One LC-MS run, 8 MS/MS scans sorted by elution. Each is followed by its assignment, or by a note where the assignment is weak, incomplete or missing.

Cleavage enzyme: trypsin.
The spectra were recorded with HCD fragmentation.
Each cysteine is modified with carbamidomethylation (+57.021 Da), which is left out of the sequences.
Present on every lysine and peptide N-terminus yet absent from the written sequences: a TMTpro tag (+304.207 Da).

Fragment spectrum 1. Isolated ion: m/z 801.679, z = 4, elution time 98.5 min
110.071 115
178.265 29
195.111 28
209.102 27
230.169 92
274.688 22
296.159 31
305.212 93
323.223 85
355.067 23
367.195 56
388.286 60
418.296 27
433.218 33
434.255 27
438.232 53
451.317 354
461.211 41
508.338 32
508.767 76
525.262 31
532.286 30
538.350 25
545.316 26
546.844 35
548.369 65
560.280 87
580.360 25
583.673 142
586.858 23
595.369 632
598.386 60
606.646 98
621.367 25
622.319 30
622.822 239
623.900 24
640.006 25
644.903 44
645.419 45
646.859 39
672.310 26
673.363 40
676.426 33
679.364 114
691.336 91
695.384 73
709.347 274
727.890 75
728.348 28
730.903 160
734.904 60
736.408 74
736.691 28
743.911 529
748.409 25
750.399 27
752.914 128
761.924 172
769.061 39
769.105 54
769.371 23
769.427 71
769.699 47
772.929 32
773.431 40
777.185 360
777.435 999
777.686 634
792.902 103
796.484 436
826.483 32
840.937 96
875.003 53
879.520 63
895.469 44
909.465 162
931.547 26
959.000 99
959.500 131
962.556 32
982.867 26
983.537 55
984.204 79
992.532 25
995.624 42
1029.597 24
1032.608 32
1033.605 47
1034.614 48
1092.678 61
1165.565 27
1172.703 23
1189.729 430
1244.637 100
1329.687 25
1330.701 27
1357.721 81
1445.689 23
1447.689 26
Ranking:
* ELS(ph)REDLDLPPEHVPPPPRPPK: 90%
Elemental formula: C129[13C]14H230N33[15N]4O43P | Theoretical neutral mass: 3202.7037 Da | Residues the ladder does not order: L2-D8, P11-H13, P17-R19
Fragment ions: 110.07 [immonium H], 274.69 [y2^2], 305.21 [intact tag], 434.26 [b1], 451.32 [y1], 461.21 [int PPEH], 508.77 [b6-H3PO4^2], 545.32 [int PPPPR], 546.84 [y7^2], 548.37 [y2], 560.28 [int PPEHV], 583.67 [y13^3], 586.86 [y8-NH3^2], 595.37 [y8^2], 621.37 [y14^3], 622.82 [b8-H3PO4^2], 644.90 [y9^2], 645.42 [y3], 679.36 [b9-H3PO4^2], 727.89 [b10-H3PO4^2], 728.35 [b9^2], 777.19 [precursor-H3PO4^4], 777.44 [precursor-H3PO4^4 isotope], 777.69 [precursor-H3PO4^4 2nd isotope], 826.48 [y12^2], 840.94 [b12-H3PO4^2], 875.00 [y13^2], 909.47 [b13-H3PO4^2], 931.55 [y14^2], 959.00 [b14-H3PO4^2], 959.50 [b14-H3PO4^2 isotope], 995.62 [y6], 1092.68 [y7], 1172.70 [y8-NH3], 1189.73 [y8], 1244.64 [b8-H3PO4], 1357.72 [b9-H3PO4]

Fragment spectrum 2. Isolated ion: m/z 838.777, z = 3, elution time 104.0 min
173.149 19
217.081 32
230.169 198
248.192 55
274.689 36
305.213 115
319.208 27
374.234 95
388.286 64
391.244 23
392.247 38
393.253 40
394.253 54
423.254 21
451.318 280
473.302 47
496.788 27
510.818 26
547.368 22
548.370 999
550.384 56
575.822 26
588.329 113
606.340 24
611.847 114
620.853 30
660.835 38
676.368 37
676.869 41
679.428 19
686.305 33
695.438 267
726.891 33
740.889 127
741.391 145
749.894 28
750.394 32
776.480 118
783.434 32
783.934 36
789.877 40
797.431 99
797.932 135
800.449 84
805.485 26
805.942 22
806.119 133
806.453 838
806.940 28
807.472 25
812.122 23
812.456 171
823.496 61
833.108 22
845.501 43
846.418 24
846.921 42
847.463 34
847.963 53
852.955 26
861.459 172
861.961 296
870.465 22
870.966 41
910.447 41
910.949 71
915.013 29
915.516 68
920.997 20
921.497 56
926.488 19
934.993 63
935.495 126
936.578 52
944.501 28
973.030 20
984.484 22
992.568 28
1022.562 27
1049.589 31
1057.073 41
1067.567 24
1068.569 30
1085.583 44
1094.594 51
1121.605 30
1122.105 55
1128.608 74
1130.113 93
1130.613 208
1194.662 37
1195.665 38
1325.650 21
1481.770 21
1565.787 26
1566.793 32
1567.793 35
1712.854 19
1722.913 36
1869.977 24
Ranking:
* S(ph)VDKSDEELQFPK: 98%
Elemental formula: C90[13C]21H180N19[15N]6O37P | Theoretical neutral mass: 2513.3236 Da | Residues the ladder does not order: S1-D3, K4-D6
Fragment ions: 274.69 [y2^2], 305.21 [intact tag], 451.32 [y1], 473.30 [b2-H3PO4], 510.82 [b4-H3PO4^2], 548.37 [y2], 588.33 [b3-H3PO4], 611.85 [b6-H3PO4^2], 660.84 [b6^2], 676.37 [b7-H3PO4^2], 676.87 [b7-H3PO4^2 isotope], 686.31 [b3], 695.44 [y3], 740.89 [b8-H3PO4^2], 741.39 [b8-H3PO4^2 isotope], 750.39 [int DKSD], 789.88 [b8^2], 797.43 [b9-H3PO4^2], 797.93 [b9-H3PO4^2 isotope], 805.49 [y4-H2O], 806.12 [precursor-H3PO4^3], 823.50 [y4], 833.11 [precursor-NH3^3], 846.42 [b9^2], 846.92 [b9^2 isotope], 861.46 [b10-H3PO4^2], 861.96 [b10-H3PO4^2 isotope], 910.45 [b10^2], 910.95 [b10^2 isotope], 915.01 [y10^2], 934.99 [b11-H3PO4^2], 935.50 [b11-H3PO4^2 isotope], 936.58 [y5], 1194.66 [y7], 1195.67 [y7 isotope]

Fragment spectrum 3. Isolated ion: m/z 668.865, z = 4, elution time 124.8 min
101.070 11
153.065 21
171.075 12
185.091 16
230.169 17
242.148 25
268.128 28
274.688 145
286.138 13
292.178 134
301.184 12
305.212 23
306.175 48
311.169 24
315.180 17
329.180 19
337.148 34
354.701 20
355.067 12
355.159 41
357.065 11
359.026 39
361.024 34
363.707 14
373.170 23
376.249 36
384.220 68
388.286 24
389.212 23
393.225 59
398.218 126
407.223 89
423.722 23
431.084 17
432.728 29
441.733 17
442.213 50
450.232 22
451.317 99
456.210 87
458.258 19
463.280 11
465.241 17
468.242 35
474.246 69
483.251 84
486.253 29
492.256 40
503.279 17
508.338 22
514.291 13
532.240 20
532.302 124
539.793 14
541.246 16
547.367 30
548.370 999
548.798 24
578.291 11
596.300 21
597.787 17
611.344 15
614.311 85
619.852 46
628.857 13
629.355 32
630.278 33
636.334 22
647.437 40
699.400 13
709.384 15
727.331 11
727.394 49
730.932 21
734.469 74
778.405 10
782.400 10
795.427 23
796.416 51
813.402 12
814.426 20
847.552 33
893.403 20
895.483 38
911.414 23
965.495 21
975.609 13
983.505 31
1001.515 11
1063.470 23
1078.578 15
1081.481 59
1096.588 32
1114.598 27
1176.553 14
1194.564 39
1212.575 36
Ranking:
* ASS(ph)PPSSTIPSTSLQLSVPK: 95%
Elemental formula: C102[13C]14H197N24[15N]4O40P | Theoretical neutral mass: 2671.4331 Da | Residues the ladder does not order: P5-S6, S7-I9, P10-L14
Fragment ions: 101.07 [immonium Q], 185.09 [int PS], 242.15 [int LQ], 268.13 [int PST-H2O], 274.69 [y2^2], 286.14 [int PST], 305.21 [intact tag], 311.17 [int SLQ-H2O], 329.18 [int SLQ], 373.17 [int PSST], 376.25 [b1], 451.32 [y1], 463.28 [b2], 486.25 [int PSSTI], 532.30 [b3-H3PO4], 548.37 [y2], 614.31 [int PSTSLQ], 629.36 [b4-H3PO4], 630.28 [b3], 647.44 [y3], 727.33 [b4], 730.93 [y11^2], 734.47 [y4], 847.55 [y5], 893.40 [b6-H2O], 911.41 [b6], 975.61 [y6], 1001.52 [b8-H3PO4], 1081.48 [b8-H2O], 1114.60 [b9-H3PO4], 1194.56 [b9-H2O], 1212.58 [b9]

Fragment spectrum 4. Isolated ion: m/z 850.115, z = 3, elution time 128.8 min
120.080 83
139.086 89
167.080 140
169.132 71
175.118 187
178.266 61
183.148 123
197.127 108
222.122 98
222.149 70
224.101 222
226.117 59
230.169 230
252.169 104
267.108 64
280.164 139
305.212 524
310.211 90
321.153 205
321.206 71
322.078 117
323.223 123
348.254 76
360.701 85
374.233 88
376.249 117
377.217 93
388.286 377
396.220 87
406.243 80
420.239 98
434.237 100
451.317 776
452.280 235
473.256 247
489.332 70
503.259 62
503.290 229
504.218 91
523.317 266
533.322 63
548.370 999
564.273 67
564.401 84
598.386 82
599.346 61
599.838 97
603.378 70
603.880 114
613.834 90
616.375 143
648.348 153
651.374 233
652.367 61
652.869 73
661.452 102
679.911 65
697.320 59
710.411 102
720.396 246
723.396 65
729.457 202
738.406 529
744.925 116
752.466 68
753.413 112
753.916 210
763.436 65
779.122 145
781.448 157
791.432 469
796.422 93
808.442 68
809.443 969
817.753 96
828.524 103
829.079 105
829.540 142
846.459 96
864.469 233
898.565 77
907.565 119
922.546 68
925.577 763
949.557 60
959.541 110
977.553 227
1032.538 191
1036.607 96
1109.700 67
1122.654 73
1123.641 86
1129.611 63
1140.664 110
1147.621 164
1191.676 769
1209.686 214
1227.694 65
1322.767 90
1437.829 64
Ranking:
* ALSSGGSITS(ph)PPLS(ph)PALPK: 90%
* ALSSGGSIT(ph)SPPLS(ph)PALPK: 10%
These differ only in where the modification sits.
Elemental formula: C95[13C]14H186N22[15N]4O38P2 | Theoretical neutral mass: 2547.3248 Da | Residues the ladder does not order: S3-S7, T9-S10, P11-S14, P15-A16
Fragment ions, taking the likeliest candidate: 305.21 [intact tag], 348.25 [a1], 376.25 [b1], 451.32 [y1], 489.33 [b2], 548.37 [y2], 603.38 [y9-H3PO4^2], 652.37 [y9^2], 652.87 [y9^2 isotope], 661.45 [y3], 829.54 [y5], 846.46 [b7-H2O], 864.47 [b7], 898.57 [y6-H3PO4], 949.56 [a8], 959.54 [b8-H2O], 977.55 [b8], 1147.62 [b10-H3PO4]

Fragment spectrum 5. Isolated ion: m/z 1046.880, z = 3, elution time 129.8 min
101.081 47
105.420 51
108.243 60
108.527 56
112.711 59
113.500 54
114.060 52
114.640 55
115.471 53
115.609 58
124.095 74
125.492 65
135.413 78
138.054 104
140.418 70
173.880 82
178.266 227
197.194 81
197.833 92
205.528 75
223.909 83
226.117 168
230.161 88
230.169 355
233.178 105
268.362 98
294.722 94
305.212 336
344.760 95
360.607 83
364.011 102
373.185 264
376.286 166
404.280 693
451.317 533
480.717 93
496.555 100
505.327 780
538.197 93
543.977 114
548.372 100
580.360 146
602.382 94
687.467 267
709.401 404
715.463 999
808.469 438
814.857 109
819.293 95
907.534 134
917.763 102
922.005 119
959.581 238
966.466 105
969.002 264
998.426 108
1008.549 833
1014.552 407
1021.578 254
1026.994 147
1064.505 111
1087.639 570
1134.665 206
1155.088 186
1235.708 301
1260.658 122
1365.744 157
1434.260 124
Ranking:
* VTPLPFQPQASS(ph)HETLNVVEEK: 55%
* VTPLPFQPQAS(ph)SHETLNVVEEK: 45%
These differ only in where the modification sits.
Fragment ions, taking the likeliest candidate: 226.12 [int QP], 305.21 [intact tag], 373.19 [int PFQ], 376.29 [a1], 404.28 [b1], 451.32 [y1], 505.33 [b2], 580.36 [y2], 602.38 [b3], 687.47 [a4], 709.40 [y3], 715.46 [b4], 808.47 [y4], 907.53 [y5], 959.58 [b6], 1021.58 [y6], 1087.64 [b7], 1134.67 [y7], 1235.71 [y8]

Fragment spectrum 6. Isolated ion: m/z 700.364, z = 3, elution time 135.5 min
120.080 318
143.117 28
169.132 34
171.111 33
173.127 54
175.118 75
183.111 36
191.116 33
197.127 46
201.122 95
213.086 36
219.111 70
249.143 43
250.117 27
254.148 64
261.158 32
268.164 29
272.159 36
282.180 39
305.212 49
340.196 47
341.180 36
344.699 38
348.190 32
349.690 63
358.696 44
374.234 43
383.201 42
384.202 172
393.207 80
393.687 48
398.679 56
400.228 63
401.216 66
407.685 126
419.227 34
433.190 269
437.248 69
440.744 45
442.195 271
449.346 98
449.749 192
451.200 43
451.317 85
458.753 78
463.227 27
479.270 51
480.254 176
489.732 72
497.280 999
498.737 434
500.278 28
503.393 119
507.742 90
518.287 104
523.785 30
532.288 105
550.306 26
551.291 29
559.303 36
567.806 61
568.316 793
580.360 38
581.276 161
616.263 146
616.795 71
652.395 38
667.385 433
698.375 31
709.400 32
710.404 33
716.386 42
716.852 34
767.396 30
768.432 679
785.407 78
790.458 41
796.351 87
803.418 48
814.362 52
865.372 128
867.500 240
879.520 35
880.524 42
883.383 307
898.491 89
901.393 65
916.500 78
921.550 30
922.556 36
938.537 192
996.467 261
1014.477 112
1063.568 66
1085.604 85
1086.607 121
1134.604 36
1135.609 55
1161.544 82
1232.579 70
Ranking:
* S(ph)SGPTSLFAVTVAPPGAR: 80%
* SS(ph)GPTSLFAVTVAPPGAR: 15%
These differ only in where the modification sits.
Fragment ions, taking the likeliest candidate: 120.08 [immonium F], 143.12 [int AV-CO], 171.11 [int AV], 173.13 [int SL-CO], 175.12 [y1], 183.11 [int SL-H2O], 191.12 [int FA-CO], 201.12 [int SL], 219.11 [int FA], 249.14 [y5^2], 254.15 [int AVT-H2O], 261.16 [int LF], 268.16 [int VAP], 272.16 [int AVT], 305.21 [intact tag], 348.19 [int SLF], 383.20 [y4-NH3], 400.23 [y4], 419.23 [int SLFA], 480.25 [y5-NH3], 497.28 [y5], 518.29 [b3-H3PO4], 551.29 [y6-NH3], 568.32 [y6], 616.26 [b3], 667.39 [y7], 716.39 [b5-H3PO4], 768.43 [y8], 796.35 [b5-H2O], 803.42 [b6-H3PO4], 814.36 [b5], 867.50 [y9], 883.38 [b6-H2O], 901.39 [b6], 916.50 [b7-H3PO4], 938.54 [y10], 996.47 [b7-H2O], 1014.48 [b7], 1063.57 [b8-H3PO4], 1085.60 [y11], 1134.60 [b9-H3PO4], 1161.54 [b8], 1232.58 [b9]

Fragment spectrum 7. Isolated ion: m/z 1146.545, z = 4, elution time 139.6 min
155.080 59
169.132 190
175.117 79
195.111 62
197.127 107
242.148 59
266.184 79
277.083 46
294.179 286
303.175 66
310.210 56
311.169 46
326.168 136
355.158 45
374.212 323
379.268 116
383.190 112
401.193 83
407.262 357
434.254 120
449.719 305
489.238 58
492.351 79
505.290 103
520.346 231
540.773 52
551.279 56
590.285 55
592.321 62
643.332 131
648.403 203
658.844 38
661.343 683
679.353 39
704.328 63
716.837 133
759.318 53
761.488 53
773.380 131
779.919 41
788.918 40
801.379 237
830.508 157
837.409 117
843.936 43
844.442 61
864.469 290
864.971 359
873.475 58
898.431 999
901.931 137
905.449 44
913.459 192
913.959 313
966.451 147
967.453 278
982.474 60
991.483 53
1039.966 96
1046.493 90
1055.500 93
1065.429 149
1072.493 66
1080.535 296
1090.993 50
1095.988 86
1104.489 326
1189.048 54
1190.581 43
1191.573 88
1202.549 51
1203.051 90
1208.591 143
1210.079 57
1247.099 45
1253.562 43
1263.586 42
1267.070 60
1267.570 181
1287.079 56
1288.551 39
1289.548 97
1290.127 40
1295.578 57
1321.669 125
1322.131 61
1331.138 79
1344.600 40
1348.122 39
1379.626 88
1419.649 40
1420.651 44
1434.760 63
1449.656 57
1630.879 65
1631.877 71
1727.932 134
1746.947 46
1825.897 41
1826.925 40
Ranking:
* EASS(ph)PPTHIQLQEEM(ox)EPVEGPAPPVLIQLS(ph)PPNTDAGAR: 98%
Elemental formula: C186[13C]7H311N49[15N]2O71P2S | Theoretical neutral mass: 4582.1664 Da | Residues the ladder does not order: P5-Q10, P17-V18, P21-A22, P23-L26, I27-L29, G37-A38
Fragment ions: 155.08 [int GP], 169.13 [int PV-CO], 175.12 [y1], 195.11 [int PP], 197.13 [int PV], 242.15 [int IQ], 277.08 [int EM(ox)], 294.18 [int PPV], 303.18 [y3], 310.21 [int PVL], 326.17 [int EPV], 355.16 [int EGPA], 374.21 [y4], 383.19 [int PVEG], 401.19 [y8^2], 407.26 [int PPVL], 434.25 [b1], 449.72 [y9^2], 489.24 [y5], 505.29 [b2], 520.35 [int PPVLI], 540.77 [y11-H3PO4^2], 551.28 [int PVEGPA], 590.29 [y6], 592.32 [b3], 648.40 [int PPVLIQ], 661.34 [b4-H3PO4], 704.33 [y7], 716.84 [b10^2], 759.32 [b4], 773.38 [b11^2], 801.38 [y8], 837.41 [b12^2], 864.47 [y17-H3PO4^2], 864.97 [y17-H3PO4^2 isotope], 898.43 [y9], 901.93 [b13^2], 913.46 [y17^2], 913.96 [y17^2 isotope], 966.45 [b14^2], 967.45 [y10-H3PO4], 1039.97 [b15^2], 1055.50 [b16-H3PO4^2], 1065.43 [y10], 1080.54 [y11-H3PO4], 1104.49 [b16^2], 1202.55 [b18^2], 1203.05 [b18^2 isotope], 1208.59 [y12-H3PO4], 1267.07 [b19^2], 1288.55 [y12-H2O], 1289.55 [y12-NH3], 1295.58 [b20^2], 1321.67 [y13-H3PO4], 1379.63 [b22^2], 1419.65 [y13], 1420.65 [y13 isotope], 1434.76 [y14-H3PO4], 1630.88 [y16-H3PO4], 1631.88 [y16-H3PO4 isotope], 1727.93 [y17-H3PO4], 1825.90 [y17]

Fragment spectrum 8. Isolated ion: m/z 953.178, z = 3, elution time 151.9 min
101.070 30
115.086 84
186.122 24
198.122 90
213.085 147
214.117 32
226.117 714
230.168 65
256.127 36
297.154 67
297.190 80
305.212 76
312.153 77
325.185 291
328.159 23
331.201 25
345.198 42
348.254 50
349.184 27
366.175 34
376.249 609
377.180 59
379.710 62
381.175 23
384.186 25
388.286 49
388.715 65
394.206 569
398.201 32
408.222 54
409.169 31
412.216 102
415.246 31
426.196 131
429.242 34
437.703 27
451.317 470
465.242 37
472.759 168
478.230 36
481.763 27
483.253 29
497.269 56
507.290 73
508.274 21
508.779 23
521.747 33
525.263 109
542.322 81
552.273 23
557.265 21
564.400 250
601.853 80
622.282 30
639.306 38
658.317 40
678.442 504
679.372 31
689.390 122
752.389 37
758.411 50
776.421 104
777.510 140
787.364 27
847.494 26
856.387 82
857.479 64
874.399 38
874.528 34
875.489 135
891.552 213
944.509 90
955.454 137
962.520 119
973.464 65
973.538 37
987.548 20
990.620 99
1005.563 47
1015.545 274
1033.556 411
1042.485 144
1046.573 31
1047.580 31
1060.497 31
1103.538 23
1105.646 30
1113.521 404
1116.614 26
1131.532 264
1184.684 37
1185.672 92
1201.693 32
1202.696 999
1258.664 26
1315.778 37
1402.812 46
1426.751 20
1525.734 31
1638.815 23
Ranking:
* APS(ph)FSVSAPQVSIPDVNVNLK: 98%
Elemental formula: C113[13C]14H208N27[15N]4O40P | Theoretical neutral mass: 2856.5284 Da | Residues the ladder does not order: P2-F4, P9-V11
Fragment ions: 101.07 [immonium Q], 186.12 [int VN-CO], 198.12 [int PQ-CO], 213.09 [int PD], 214.12 [int VN], 226.12 [int PQ], 256.13 [int SAP], 297.15 [int APQ], 305.21 [intact tag], 312.15 [int PDV], 325.19 [int PQV], 328.16 [int NVN], 348.25 [a1], 376.25 [b1], 384.19 [int SAPQ], 412.22 [int PQVS], 426.20 [int PDVN], 451.32 [y1], 525.26 [int PDVNV], 542.32 [b3-H3PO4], 564.40 [y2], 601.85 [y8^2], 622.28 [b3-H2O], 639.31 [int PDVNVN], 678.44 [y3], 689.39 [b4-H3PO4], 776.42 [b5-H3PO4], 777.51 [y4], 787.36 [b4], 856.39 [b5-H2O], 874.40 [b5], 874.53 [y5-NH3], 875.49 [b6-H3PO4], 891.55 [y5], 955.45 [b6-H2O], 962.52 [b7-H3PO4], 973.46 [b6], 990.62 [y6], 1033.56 [b8-H3PO4], 1042.49 [b7-H2O], 1060.50 [b7], 1103.54 [a8], 1105.65 [y7], 1113.52 [b8-H2O], 1131.53 [b8], 1184.68 [y8-H2O], 1185.67 [y8-NH3], 1202.70 [y8], 1258.66 [b10-H3PO4], 1315.78 [y9], 1402.81 [y10]